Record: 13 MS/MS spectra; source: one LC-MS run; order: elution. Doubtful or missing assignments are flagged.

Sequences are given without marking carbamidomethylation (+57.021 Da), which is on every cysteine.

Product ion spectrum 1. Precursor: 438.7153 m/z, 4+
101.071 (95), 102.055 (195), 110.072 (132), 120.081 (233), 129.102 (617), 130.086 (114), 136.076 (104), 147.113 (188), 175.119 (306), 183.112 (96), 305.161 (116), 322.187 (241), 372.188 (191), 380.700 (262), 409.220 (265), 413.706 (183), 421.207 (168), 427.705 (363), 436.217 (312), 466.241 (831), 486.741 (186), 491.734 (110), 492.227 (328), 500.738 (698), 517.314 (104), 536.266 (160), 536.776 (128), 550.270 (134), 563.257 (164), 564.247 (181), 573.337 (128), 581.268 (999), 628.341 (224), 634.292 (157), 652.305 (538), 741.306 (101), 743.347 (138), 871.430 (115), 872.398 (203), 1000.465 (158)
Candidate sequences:
1. KDDRDLQEVAN(+0.98)GSFR at M+1, fairly confident, 90%
Peak annotations: 581.27 = y5 | 466.24 = y4 | 500.74 = b8++ | 652.31 = y6 | 427.71 = b7-NH3++ | 492.23 = b8-NH3++ | 436.22 = b7++ | 175.12 = y1 | 409.22 = y3 | 322.19 = y2 | 120.08 = imm F | 102.06 = imm E | 372.19 = b6++ | 564.25 = y5-NH3 | 563.26 = y5-H2O | 1000.47 = b8 | 634.29 = y6-H2O | 550.27 = b9++ | 305.16 = y2-NH3 | 871.43 = b7 | 491.73 = b8-H2O++ | 101.07 = imm Q

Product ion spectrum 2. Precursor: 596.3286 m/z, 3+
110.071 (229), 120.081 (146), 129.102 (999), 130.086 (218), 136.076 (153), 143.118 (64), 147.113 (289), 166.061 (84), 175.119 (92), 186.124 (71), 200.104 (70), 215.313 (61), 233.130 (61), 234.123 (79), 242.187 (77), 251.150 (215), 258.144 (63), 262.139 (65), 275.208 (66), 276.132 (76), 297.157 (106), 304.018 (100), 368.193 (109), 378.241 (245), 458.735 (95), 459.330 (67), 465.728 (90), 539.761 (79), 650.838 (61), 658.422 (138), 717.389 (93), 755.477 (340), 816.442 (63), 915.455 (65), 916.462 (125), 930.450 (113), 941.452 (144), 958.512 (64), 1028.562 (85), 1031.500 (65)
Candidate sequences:
1. KLHTFMGDTPAQALKK at M+1, confident, 99%
Peak annotations: 129.10 = y1-H2O | 755.48 = y7 | 147.11 = y1 | 378.24 = y7++ | 110.07 = imm H | 130.09 = y1-NH3 | 120.08 = imm F | 658.42 = y6 | 930.45 = b8 | 368.19 = PAQA internal | 297.16 = PAQ internal | 465.73 = b8++ | 1028.56 = y10 | 242.19 = b2 | 459.33 = y4 | 275.21 = y2 | 1031.50 = b9

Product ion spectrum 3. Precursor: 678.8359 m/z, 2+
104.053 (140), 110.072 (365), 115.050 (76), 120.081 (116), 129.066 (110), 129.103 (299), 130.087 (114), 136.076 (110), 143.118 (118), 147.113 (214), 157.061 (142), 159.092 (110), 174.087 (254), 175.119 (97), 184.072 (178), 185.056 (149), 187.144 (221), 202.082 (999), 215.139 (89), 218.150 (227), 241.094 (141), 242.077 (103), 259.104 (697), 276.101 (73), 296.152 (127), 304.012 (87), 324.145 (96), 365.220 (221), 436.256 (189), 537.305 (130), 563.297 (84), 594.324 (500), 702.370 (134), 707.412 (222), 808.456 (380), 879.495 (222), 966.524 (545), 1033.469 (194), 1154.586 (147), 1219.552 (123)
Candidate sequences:
1. NSGMSATLGTAFAK at M+1, confident, 99%
Peak annotations: 202.08 = b2 | 259.10 = b3 | 966.52 = y10 | 594.32 = y6 | 808.46 = y8 | 129.10 = y1-H2O | 174.09 = a2 | 218.15 = y2 | 707.41 = y7 | 879.50 = y9 | 365.22 = y3 | 187.14 = TL-CO internal | 147.11 = y1 | 436.26 = y4 | 184.07 = b2-H2O | 185.06 = b2-NH3 | 1154.59 = y12 | 241.09 = b3-H2O | 104.05 = imm M | 537.31 = y5 | 120.08 = imm F | 130.09 = y1-NH3 | 242.08 = b3-NH3 | 215.14 = TL internal | 276.10 = SGM internal

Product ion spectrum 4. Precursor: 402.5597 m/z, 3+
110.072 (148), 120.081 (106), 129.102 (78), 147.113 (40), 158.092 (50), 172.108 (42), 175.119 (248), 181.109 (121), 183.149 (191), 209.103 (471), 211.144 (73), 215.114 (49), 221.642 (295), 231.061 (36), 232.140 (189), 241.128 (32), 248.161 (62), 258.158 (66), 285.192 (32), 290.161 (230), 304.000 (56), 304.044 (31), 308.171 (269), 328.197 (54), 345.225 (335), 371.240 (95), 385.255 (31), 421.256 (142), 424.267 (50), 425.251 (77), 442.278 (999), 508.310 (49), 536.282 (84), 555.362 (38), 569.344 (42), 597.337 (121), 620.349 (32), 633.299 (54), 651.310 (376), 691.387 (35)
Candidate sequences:
1. HAVIN(+0.98)DLPLGR, confident, 99%
Peak annotations: 442.28 = y4 | 209.10 = b2 | 651.31 = b6 | 345.23 = y3 | 221.64 = y4++ | 308.17 = b3 | 175.12 = y1 | 290.16 = b3-H2O | 183.15 = LP-CO internal | 232.14 = y2 | 110.07 = imm H | 421.26 = b4 | 181.11 = a2 | 536.28 = b5 | 425.25 = y4-NH3 | 211.14 = LP internal | 633.30 = b6-H2O | 328.20 = y3-NH3 | 158.09 = y1-NH3 | 424.27 = y4-H2O | 215.11 = y2-NH3 | 555.36 = y5 | 231.06 = N(+0.98)D internal

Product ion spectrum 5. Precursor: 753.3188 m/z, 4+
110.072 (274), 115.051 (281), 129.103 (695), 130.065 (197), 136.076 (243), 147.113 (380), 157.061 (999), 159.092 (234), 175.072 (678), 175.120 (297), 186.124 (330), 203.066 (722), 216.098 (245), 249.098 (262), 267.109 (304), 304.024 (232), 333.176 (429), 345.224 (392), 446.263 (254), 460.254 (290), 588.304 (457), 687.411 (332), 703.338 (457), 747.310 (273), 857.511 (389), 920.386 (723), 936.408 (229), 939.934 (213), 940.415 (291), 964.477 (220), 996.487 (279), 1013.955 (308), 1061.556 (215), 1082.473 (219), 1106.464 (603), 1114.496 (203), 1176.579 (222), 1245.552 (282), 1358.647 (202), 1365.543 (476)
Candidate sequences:
1. SDGDNEDLHFADTVKGSDWGCDQDVAR at M+1, leaning, 80%
2. SDGDN(+0.98)EDLHFADTVKGSDWGCDQDVAR, doubtful, 5%
The extra dalton could be deamidation or an isotope peak.
Peak annotations, assuming the first: 920.39 = y8 | 203.07 = b2 | 175.07 = a2 | 1106.46 = y9 | 1365.54 = y12 | 703.34 = y6 | 588.30 = y5 | 345.22 = y3 | 186.12 = KG internal | 1013.96 = y18++ | 175.12 = y1 | 940.42 = y17++ | 460.25 = y4 | 110.07 = imm H | 159.09 = imm W | 936.41 = y25+++ | 1082.47 = y19++

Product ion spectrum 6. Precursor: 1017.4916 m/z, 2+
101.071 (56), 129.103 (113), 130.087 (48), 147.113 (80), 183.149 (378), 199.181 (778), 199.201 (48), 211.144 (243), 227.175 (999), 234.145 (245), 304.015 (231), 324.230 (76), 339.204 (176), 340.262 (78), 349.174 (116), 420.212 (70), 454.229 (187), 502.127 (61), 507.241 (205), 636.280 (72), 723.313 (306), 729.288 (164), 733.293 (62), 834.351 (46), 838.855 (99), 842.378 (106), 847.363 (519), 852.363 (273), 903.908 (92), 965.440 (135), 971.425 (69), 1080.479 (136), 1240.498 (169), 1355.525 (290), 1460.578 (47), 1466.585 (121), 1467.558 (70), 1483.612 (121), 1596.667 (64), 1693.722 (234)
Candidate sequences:
1. IIIPLQDCDIESESADSK at M+1, confident, 99%
Peak annotations: 227.18 = b2 | 199.18 = a2 | 847.36 = y15++ | 183.15 = IP-CO internal | 723.31 = y7 | 1355.53 = y12 | 852.36 = y8 | 234.15 = y2 | 211.14 = IP internal | 1693.72 = y15 | 507.24 = y5 | 454.23 = PLQD internal | 339.20 = PLQ internal | 1240.50 = y11 | 729.29 = PLQDCD internal | 1080.48 = y10 | 965.44 = y9 | 349.17 = y3 | 129.10 = y1-H2O | 838.86 = y15-NH3++ | 903.91 = y16++ | 147.11 = y1 | 340.26 = b3 | 324.23 = IIP internal | 636.28 = y6 | 420.21 = y4 | 1596.67 = y14 | 733.29 = y13-H2O++ | 101.07 = imm Q | 130.09 = y1-NH3 | 834.35 = y8-H2O

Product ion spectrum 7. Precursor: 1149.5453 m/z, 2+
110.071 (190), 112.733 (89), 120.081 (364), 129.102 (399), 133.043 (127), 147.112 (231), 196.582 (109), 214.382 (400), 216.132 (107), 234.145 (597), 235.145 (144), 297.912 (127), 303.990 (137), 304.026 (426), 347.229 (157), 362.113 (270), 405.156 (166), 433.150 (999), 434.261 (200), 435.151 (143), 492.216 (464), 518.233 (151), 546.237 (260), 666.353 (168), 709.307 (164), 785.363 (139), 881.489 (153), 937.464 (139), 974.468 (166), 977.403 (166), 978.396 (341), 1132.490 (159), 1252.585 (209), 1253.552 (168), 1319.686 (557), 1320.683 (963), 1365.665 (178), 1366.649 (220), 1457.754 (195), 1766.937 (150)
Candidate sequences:
1. CSNAIYMHPLNDTLMTSLSK at M+2, confident, 98%
Peak annotations: 433.15 = b4 | 1320.68 = y12 iso1 | 234.15 = y2 | 1319.69 = y12 | 129.10 = y1-H2O | 362.11 = b3 | 546.24 = b5 | 147.11 = y1 | 434.26 = y4 | 110.07 = imm H | 666.35 = y6 | 977.40 = b8 | 405.16 = a4 | 709.31 = b6 | 347.23 = y3 | 133.04 = a1 | 216.13 = y2-H2O

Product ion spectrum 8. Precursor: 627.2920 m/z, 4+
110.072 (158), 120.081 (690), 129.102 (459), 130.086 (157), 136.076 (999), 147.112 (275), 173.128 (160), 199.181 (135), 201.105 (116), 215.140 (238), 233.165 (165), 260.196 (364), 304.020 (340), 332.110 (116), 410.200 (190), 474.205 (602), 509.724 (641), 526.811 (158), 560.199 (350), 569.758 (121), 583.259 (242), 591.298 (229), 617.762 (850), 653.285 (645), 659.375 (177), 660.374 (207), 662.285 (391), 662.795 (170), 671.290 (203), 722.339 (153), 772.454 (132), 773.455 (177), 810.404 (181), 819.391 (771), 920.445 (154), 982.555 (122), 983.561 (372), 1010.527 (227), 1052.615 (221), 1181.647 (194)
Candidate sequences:
1. FRDDHFEAFSAVYTPMTDDIK at M+1, confident, 99%
Peak annotations: 136.08 = imm Y | 617.76 = b10-H2O++ | 819.39 = y7 | 120.08 = imm F | 653.29 = b5-H2O | 509.72 = b8++ | 474.21 = b7++ | 129.10 = y1-H2O | 662.29 = b11++ | 260.20 = y2 | 560.20 = PMTDD internal | 147.11 = y1 | 583.26 = b9++ | 591.30 = y5 | 671.29 = b5 | 410.20 = y7++ | 110.07 = imm H | 130.09 = y1-NH3 | 920.45 = y8 | 722.34 = y6 | 332.11 = TDD internal

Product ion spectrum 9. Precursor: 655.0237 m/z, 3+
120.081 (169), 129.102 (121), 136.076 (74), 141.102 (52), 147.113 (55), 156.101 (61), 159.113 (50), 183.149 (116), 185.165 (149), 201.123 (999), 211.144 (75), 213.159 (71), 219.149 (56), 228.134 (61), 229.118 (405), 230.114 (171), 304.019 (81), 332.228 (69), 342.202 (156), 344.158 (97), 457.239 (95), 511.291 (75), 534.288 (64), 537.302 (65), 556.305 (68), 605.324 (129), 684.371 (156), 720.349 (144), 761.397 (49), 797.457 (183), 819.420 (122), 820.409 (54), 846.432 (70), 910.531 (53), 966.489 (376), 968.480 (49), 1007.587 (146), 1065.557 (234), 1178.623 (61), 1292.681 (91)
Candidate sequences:
1. DILVTQNLVFVDASDKGK at M+1, confident, 99%
Peak annotations: 201.12 = a2 | 229.12 = b2 | 966.49 = y9 | 1065.56 = y10 | 230.11 = TQ internal | 120.08 = imm F | 342.20 = b3 | 185.17 = LV-CO internal | 720.35 = y7 | 605.32 = y6 | 819.42 = y8 | 129.10 = y1-H2O | 344.16 = TQN internal | 457.24 = TQNL internal | 1292.68 = y12 | 213.16 = LV internal | 332.23 = y3 | 534.29 = y5 | 228.13 = NL internal | 147.11 = y1 | 761.40 = y14++

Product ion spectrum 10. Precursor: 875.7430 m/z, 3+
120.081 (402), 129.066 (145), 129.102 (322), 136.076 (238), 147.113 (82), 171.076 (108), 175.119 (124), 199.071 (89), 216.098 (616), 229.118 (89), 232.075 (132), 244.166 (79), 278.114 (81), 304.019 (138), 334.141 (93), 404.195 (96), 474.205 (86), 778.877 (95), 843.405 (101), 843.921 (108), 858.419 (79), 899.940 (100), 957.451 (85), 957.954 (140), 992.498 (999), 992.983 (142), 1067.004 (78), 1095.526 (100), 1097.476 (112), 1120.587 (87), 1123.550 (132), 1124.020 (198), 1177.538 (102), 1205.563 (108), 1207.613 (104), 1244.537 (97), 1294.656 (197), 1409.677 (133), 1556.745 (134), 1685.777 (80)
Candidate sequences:
1. TNYGGFADLEFDSSKPNAMQIYR at M+1, confident, 99%
Peak annotations: 992.50 = y8 | 216.10 = b2 | 120.08 = imm F | 136.08 = imm Y | 1294.66 = y11 | 992.98 = y17++ | 957.95 = y16++ iso1 | 1556.75 = y13 | 1409.68 = y12 | 175.12 = y1 | 1207.61 = y10 | 843.41 = y14++ | 899.94 = y15++ | 778.88 = y13++ | 334.14 = FAD internal | 199.07 = b2-NH3 | 229.12 = DL internal | 1120.59 = y9 | 957.45 = y16++ | 278.11 = NY internal | 1685.78 = y14

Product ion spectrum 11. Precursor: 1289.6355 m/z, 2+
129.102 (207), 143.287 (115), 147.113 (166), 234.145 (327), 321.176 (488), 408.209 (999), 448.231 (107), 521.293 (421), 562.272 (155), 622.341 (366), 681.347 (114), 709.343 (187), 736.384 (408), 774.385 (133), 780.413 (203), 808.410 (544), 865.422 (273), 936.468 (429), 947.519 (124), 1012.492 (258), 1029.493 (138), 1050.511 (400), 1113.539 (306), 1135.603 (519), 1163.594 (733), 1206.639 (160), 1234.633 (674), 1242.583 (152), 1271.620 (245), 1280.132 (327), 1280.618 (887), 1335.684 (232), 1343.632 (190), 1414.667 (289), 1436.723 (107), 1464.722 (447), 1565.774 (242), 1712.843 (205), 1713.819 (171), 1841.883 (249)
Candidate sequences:
1. RYQNFVQNIATETFENTLSSSK at M+1, confident, 99%
Peak annotations: 408.21 = y4 | 1280.62 = precursor-NH3++ | 1163.59 = b9 | 1234.63 = b10 | 808.41 = b6 | 1135.60 = a9 | 321.18 = y3 | 1464.72 = b12 | 936.47 = b7 | 521.29 = y5 | 736.38 = y7 | 1050.51 = b8 | 622.34 = y6 | 1280.13 = precursor-H2O++ | 234.15 = y2 | 1113.54 = y10 | 1414.67 = y13 | 865.42 = y8 | 1012.49 = y9 | 1841.88 = b15 | 1565.77 = b13 | 1335.68 = b11 | 129.10 = y1-H2O | 1712.84 = b14 | 780.41 = a6 | 1343.63 = y12 | 709.34 = b5 | 147.11 = y1 | 1206.64 = a10 | 562.27 = b4 | 1242.58 = y11 | 774.39 = b13-H2O++ | 681.35 = a5 | 1436.72 = a12 | 448.23 = b3

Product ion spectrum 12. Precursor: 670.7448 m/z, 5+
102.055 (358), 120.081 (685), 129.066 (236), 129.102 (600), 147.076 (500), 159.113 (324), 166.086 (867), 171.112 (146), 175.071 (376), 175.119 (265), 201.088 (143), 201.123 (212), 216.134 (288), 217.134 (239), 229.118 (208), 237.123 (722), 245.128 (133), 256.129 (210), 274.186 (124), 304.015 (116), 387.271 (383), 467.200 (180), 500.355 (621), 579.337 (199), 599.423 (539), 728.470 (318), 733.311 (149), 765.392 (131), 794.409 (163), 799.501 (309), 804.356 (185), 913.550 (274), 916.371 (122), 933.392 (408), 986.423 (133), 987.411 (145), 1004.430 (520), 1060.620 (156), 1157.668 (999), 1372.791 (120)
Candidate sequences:
1. SSVENELHAFKEGADDFVSKPFNAEVLLVR at M+2, fairly confident, 85%
Peak annotations: 1157.67 = y10 | 120.08 = imm F | 500.36 = y4 | 599.42 = y5 | 147.08 = a2 | 387.27 = y3 | 175.07 = b2 | 102.06 = imm E | 728.47 = y6 | 799.50 = y7 | 216.13 = SK internal | 913.55 = y8 | 175.12 = y1 | 217.13 = PF-CO internal | 129.07 = GA internal | 201.12 = VE-CO internal | 256.13 = b3-H2O | 229.12 = VE internal | 579.34 = y10++ | 1060.62 = y9 | 201.09 = AE internal | 245.13 = PF internal | 274.19 = y2 | 1372.79 = y12

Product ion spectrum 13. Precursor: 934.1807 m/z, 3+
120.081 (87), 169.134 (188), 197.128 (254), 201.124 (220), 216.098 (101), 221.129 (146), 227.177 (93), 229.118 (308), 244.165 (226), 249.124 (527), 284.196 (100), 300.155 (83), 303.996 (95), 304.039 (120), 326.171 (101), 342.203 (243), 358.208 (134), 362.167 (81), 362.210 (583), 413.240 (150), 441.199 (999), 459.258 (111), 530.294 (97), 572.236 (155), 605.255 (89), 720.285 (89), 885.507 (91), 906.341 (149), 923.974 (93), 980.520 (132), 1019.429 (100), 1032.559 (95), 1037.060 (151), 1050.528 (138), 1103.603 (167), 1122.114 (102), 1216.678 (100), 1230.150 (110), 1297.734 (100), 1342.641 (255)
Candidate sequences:
1. IDISQGILIASNDDKIAFELLATNPK at M+1, confident, 98%
Peak annotations: 229.12 = b2 | 342.20 = b3 | 244.17 = y2 | 201.12 = a2 | 1103.60 = y10 | 1037.06 = y19++ | 221.13 = y4-H2O++ | 358.21 = y3 | 980.52 = y18++ | 459.26 = y4 | 1122.11 = y21++ | 1216.68 = y11 | 284.20 = GIL internal | 530.29 = y5 | 1032.56 = y9 | 923.97 = y17++ | 885.51 = y8 | 120.08 = imm F

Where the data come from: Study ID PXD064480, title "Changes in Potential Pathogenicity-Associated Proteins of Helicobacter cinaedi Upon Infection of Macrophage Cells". The material is from Helicobacter cinaedi CCUG 18818 = ATCC BAA-847. Proteome of Helicobacter cinaedi strain BAA-847 was profiled under standard culture conditions and after 24 h infection of M1-type macrophages derived from donor blood, to find proteins linked to pathogenicity and foam cell formation. Recorded for this sample: strain: ATCC BAA-847. Digestion protease: trypsin. The spectra were recorded on Q Exactive HF.